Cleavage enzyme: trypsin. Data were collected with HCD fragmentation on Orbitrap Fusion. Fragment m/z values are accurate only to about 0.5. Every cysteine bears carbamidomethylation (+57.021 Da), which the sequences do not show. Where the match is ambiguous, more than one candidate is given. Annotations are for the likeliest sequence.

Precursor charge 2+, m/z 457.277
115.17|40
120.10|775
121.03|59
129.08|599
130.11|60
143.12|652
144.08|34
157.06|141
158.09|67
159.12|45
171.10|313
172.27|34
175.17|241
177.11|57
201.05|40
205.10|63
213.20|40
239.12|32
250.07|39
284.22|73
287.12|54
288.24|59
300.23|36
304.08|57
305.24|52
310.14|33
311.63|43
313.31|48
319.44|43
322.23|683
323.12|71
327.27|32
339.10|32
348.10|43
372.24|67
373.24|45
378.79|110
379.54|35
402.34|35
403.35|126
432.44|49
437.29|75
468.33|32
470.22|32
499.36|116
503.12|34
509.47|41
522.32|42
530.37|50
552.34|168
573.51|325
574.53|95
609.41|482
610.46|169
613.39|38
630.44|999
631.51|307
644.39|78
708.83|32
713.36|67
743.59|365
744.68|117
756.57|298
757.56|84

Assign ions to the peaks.
175.17 = y1 +R, 304.08 = y2 +E, 403.35 = y3 +V, 573.51 = y5 +GL, 630.44 = y6 +G, 743.59 = y7 +I, 171.10 = b2 +GI, 284.22 = b3 +I, 157.06 = y1-H2O, 499.36 = y4-NH3, 613.39 = y6-NH3, 143.12 = a2, 574.53 = y5 M+1, 631.51 = y6 M+1, 744.68 = y7 M+1

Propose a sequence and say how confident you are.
{"GIIGGLVER": "99%"}